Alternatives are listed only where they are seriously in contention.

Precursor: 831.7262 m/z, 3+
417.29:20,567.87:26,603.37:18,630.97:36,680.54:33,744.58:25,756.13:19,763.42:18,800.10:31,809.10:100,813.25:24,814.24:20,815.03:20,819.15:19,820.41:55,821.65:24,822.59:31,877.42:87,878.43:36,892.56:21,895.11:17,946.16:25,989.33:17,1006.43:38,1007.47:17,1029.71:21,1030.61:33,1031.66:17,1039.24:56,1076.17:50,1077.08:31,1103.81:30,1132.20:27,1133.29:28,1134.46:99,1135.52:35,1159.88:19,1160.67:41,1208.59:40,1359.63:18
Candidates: {"SVYAHFPINC[+57.0215]AVQEGGC[+57.0215]SVEIR": "near certain, 99%"}
Modifications: carbamidomethylation on C10 and carbamidomethylation on C17
Chemical formula: C107H165N31O34S2
Calculated mass: 2492.1577 Da
Share of listed intensity explained: 66%
Peak annotations:
417.29:20 [y3+],567.87:26 [y10++],603.37:18 [y5+],630.97:36 [b11++],680.54:33 [b12++],744.58:25 [b13++],756.13:19 [unknown],763.42:18 [y6+],800.10:31 [b14-H2O++],809.10:100 [b14++],813.25:24 [unknown],814.24:20 [unknown],815.03:20 [unknown],819.15:19 [unknown],820.41:55 [y7+],821.65:24 [unknown],822.59:31 [unknown],877.42:87 [y8+],878.43:36 [y8+ M+1],892.56:21 [unknown],895.11:17 [y16++],946.16:25 [b17++],989.33:17 [b18++ or y9-NH3+],1006.43:38 [y9+],1007.47:17 [y9+ M+1],1029.71:21 [b9+ or b19-H2O++],1030.61:33 [unknown],1031.66:17 [unknown],1039.24:56 [b19++],1076.17:50 [unknown],1077.08:31 [unknown],1103.81:30 [b20++],1132.20:27 [unknown],1133.29:28 [unknown],1134.46:99 [y10+],1135.52:35 [y10+ M+1],1159.88:19 [b21++],1160.67:41 [unknown],1208.59:40 [unknown],1359.63:18 [b12+]

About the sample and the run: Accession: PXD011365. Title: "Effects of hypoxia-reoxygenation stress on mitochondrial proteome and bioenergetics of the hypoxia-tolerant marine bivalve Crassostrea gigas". Source organism: Magallana gigas. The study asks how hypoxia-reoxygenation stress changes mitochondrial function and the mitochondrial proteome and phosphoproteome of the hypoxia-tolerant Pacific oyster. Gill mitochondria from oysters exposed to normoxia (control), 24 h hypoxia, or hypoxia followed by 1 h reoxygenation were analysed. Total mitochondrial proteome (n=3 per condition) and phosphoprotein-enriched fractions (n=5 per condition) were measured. Proteolysis: trypsin. The fragment scans are low resolution (about ±0.5 m/z).